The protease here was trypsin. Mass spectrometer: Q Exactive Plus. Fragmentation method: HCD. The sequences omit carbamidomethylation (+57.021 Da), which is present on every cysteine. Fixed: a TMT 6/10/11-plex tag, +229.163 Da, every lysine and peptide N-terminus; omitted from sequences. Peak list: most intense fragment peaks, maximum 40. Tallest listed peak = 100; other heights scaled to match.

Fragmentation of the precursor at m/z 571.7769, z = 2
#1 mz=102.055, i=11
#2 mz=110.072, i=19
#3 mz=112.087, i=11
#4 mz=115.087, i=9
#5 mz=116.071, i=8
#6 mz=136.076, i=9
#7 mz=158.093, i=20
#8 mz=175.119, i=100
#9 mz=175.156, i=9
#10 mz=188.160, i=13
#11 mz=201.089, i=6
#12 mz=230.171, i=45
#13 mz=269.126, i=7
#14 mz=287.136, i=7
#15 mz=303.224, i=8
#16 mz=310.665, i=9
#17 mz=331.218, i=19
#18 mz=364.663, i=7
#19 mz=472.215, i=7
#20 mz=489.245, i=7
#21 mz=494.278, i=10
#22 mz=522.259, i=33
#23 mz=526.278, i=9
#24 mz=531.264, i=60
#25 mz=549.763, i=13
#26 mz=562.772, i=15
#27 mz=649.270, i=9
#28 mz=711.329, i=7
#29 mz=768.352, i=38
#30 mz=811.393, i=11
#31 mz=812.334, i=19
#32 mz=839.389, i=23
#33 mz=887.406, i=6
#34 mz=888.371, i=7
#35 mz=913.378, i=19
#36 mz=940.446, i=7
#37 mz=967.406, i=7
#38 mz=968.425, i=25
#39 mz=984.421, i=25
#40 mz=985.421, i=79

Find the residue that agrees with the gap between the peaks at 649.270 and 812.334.
The distance between the peaks is 163.064, which fits the residue mass of tyrosine (Y), 163.063.

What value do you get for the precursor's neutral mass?
The m/z less the proton mass (1.00728), all multiplied by 2, is 1141.539 Da.

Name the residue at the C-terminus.
Arginine, symbol R.

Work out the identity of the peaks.
y1 = 175.119 | y5 = 489.245 | y6 = 649.270 | y7 = 812.334 | b1 = 331.218 | b2 = 494.278 | b4 = 711.329 | b5 = 768.352 | b6 = 839.389 | b7 = 968.425 | y1-NH3 = 158.093 | y2-NH3 = 287.136 | y5-NH3 = 472.215 | a1 = 303.224 | a6 = 811.393 | precursor-H2O²⁺ = 562.772 | imm(E) = 102.055 | imm(R-NH3) = 112.087 | imm(Y) = 136.076 | tag ion = 230.171

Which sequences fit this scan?
TYCGGAER
Reliability: almost certain, 99%

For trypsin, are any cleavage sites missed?
There are none.